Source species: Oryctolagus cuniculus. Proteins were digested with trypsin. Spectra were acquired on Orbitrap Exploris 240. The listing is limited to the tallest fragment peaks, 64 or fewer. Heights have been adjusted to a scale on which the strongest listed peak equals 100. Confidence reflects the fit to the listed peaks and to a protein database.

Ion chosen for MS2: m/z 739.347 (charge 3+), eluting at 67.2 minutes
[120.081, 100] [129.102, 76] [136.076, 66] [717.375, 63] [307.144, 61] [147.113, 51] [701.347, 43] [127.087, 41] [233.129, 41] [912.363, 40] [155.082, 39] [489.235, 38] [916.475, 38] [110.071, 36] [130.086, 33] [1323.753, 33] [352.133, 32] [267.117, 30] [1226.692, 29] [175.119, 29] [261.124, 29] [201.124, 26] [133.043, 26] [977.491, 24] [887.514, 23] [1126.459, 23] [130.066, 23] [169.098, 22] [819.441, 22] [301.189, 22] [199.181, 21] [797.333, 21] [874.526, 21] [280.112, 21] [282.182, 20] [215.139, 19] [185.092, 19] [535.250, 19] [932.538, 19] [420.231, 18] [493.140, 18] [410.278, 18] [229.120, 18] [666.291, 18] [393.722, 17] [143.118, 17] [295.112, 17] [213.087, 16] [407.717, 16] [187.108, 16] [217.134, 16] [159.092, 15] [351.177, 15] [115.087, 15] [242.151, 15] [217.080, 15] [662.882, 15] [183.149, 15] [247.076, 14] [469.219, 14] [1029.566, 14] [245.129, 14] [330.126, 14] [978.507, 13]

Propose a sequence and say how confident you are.
C[+57.0215]FKPALPYLDVDMMDIC[+57.0215]K
Probability: 0.99

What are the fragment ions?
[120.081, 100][Imm-F] [129.102, 76][y1-H2O] [136.076, 66][Imm-Y] [717.375, 63][b6] [307.144, 61][y2] [147.113, 51][y1] [701.347, 43][b12-H2O++] [127.087, 41][unassigned] [233.129, 41][unassigned] [912.363, 40][y7] [155.082, 39][unassigned] [489.235, 38][internal-PYLD] [916.475, 38][unassigned] [110.071, 36][unassigned] [130.086, 33][y1-NH3] [1323.753, 33][unassigned] [352.133, 32][unassigned] [267.117, 30][unassigned] [1226.692, 29][unassigned] [175.119, 29][unassigned] [261.124, 29][unassigned] [201.124, 26][unassigned] [133.043, 26][a1] [977.491, 24][b8] [887.514, 23][unassigned] [1126.459, 23][y9] [130.066, 23][unassigned] [169.098, 22][unassigned] [819.441, 22][unassigned] [301.189, 22][unassigned] [199.181, 21][unassigned] [797.333, 21][y6] [874.526, 21][unassigned] [280.112, 21][a2] [282.182, 20][internal-PAL] [215.139, 19][unassigned] [185.092, 19][unassigned] [535.250, 19][y4] [932.538, 19][unassigned] [420.231, 18][y3] [493.140, 18][internal-DMMD] [410.278, 18][internal-KPAL] [229.120, 18][unassigned] [666.291, 18][y5] [393.722, 17][unassigned] [143.118, 17][unassigned] [295.112, 17][unassigned] [213.087, 16][unassigned] [407.717, 16][b7++] [187.108, 16][unassigned] [217.134, 16][unassigned] [159.092, 15][unassigned] [351.177, 15][unassigned] [115.087, 15][unassigned] [242.151, 15][unassigned] [217.080, 15][unassigned] [662.882, 15][unassigned] [183.149, 15][unassigned] [247.076, 14][unassigned] [469.219, 14][unassigned] [1029.566, 14][unassigned] [245.129, 14][unassigned] [330.126, 14][unassigned] [978.507, 13][unassigned]

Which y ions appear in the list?
y1, y2, y3, y4, y5, y6, y7 and y9.

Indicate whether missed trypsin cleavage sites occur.
Count: 0.

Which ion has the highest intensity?
Identity of m/z 120.081: Imm-F - the immonium ion of phenylalanine.

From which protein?
COP9 signalosome complex subunit 3 (COPS3, U3KMS5), residues 154 to 171.